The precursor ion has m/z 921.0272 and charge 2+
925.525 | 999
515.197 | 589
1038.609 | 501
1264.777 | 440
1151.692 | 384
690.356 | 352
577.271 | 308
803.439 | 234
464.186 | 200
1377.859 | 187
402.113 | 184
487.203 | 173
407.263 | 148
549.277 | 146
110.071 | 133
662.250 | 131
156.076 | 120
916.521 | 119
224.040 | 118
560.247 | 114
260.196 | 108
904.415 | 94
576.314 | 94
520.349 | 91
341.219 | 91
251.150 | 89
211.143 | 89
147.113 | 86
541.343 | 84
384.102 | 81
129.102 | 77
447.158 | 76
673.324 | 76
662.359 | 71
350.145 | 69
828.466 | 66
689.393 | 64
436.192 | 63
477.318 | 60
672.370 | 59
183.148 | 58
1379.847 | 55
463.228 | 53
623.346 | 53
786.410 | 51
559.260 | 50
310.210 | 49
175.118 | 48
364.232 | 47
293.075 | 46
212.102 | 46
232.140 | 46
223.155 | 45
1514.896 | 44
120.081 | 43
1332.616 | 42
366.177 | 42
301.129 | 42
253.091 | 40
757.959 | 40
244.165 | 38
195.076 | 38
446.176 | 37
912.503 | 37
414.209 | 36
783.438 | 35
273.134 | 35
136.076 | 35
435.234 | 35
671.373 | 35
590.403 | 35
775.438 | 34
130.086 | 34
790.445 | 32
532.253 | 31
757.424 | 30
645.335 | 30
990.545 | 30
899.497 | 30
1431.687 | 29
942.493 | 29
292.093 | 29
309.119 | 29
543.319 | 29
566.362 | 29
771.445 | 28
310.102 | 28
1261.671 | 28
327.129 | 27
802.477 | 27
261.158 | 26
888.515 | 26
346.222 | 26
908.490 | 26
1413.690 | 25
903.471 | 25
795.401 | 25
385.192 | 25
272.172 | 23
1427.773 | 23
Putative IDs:
- NPDHLLILPGVMPIVGR | very high
Modifications: none
Precursor mass error: +0.3 ppm
Explained intensity: 64%
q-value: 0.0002
Residues the ladder does not order: N1-P2, V11-M12, P13-V15
Interpreted peaks: 110.07 immonium H; 175.12 y1; 183.15 LP-CO internal; 195.08 b2-NH3; 211.14 LP internal; 212.10 b2; 223.16 HL-CO internal; 232.14 y2; 251.15 HL internal; 253.09 DH internal; 309.12 b3-H2O; 310.10 b3-NH3; 310.21 PIV internal; 327.13 b3; 350.15 PDH internal; 364.23 HLL internal; 366.18 DHL internal; 385.19 PGVM internal; 436.19 a4; 446.18 b4-H2O; 447.16 b4-NH3; 463.23 PDHL internal; 464.19 b4; 477.32 HLLI internal; 541.34 y5; 549.28 a5; 559.26 b5-H2O; 560.25 b5-NH3; 576.31 PDHLL internal; 577.27 b5; 662.36 a6; 673.32 b6-NH3; 689.39 PDHLLI internal; 690.36 b6; 757.96 y14++; 771.45 y7; 775.44 a7; 786.41 b7-NH3; 803.44 b7; 828.47 y8; 899.50 b8-NH3; 908.49 y9-NH3; 912.50 precursor-NH3++; 916.52 b8; 925.53 y9; 1038.61 y10; 1151.69 y11; 1264.78 y12; 1377.86 y13

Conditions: For digestion, trypsin was used. MS used: Q Exactive HF.